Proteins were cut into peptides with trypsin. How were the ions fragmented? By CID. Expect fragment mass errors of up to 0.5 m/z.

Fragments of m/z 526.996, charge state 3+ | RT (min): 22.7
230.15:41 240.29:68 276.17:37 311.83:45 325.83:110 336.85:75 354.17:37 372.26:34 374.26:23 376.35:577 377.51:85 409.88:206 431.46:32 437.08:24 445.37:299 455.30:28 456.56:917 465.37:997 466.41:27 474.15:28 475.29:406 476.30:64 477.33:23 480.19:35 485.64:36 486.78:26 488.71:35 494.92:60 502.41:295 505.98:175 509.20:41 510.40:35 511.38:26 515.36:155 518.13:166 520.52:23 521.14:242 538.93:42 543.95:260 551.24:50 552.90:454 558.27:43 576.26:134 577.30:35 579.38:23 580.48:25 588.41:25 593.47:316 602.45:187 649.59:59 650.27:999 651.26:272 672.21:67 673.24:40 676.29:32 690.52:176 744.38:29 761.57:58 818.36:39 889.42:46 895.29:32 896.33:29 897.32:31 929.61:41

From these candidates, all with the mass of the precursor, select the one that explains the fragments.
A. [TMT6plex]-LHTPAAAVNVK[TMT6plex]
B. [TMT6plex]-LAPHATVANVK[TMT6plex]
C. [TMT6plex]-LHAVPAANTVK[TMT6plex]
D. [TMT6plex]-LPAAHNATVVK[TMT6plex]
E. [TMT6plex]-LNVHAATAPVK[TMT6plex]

Final answer: C, [TMT6plex]-LHAVPAANTVK[TMT6plex].

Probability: 99%
Marked peaks:
- b4^2, 325.83
- b5^2, 374.26
- y1, 376.35
- y1 isotope, 377.51
- b6^2, 409.88
- b7^2, 445.37
- y7^2, 465.37
- y2, 475.29
- y2 isotope, 476.30
- b2, 480.19
- b8^2, 502.41
- y8-H2O^2, 505.98
- p-H2O^3, 521.14
- b9-H2O^2, 543.95
- b3, 551.24
- b9^2, 552.90
- y3, 576.26
- y3 isotope, 577.30
- b10-H2O^2, 593.47
- b10^2, 602.45
- b4, 650.27
- b4 isotope, 651.26
- y4, 690.52
- y5, 761.57
- b6, 818.36
- b7, 889.42
- y7, 929.61